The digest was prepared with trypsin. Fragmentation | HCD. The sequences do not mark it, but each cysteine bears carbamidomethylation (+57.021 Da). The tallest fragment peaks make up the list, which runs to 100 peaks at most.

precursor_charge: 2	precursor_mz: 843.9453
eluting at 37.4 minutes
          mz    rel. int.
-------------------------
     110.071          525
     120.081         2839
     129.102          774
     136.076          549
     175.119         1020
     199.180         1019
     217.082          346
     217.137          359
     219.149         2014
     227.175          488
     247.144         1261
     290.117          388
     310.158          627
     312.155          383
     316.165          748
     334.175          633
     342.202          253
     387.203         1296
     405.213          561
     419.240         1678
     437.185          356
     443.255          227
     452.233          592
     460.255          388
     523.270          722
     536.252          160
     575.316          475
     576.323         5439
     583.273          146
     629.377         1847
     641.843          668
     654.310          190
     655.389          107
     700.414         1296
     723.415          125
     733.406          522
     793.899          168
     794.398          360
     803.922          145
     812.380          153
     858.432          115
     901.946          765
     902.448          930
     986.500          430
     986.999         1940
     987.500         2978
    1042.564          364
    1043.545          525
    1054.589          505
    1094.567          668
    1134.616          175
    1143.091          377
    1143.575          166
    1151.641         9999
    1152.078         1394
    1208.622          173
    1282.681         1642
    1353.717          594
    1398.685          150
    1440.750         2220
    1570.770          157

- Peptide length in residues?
  13 residues long.

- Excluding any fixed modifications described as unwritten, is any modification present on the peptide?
  Yes. To be listed: biotinylation on K7.

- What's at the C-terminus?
  Arginine, i.e. R.

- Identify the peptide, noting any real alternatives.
  FVSAMPK[Biotin]APIPFR [fairly high]

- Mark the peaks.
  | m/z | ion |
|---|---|
| 120.08 | Imm-F |
| 175.12 | y1 |
| 219.15 | a2 |
| 247.14 | b2 |
| 290.12 | internal SAM |
| 316.17 | b3-H2O |
| 334.18 | b3 |
| 387.20 | b4-H2O |
| 405.21 | b4 |
| 419.24 | y3 |
| 452.23 | internal PK[Biotin] |
| 523.27 | internal PK[Biotin]A |
| 536.25 | b5 |
| 576.32 | y8++ |
| 583.27 | internal MPK[Biotin] |
| 629.38 | y5 |
| 641.84 | y9++ |
| 654.31 | internal AMPK[Biotin] |
| 700.41 | y6 |
| 733.41 | internal PK[Biotin]API |
| 1054.59 | y7 |
| 1134.62 | y8-NH3 |
| 1151.64 | y8 |
| 1282.68 | y9 |
| 1353.72 | y10 |
| 1440.75 | y11 |

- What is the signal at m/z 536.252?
  That peak, m/z 536.252, is b5: the first 5 residues (FVSAM), charge 1+.

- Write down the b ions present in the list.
  b2, b3, b4 and b5.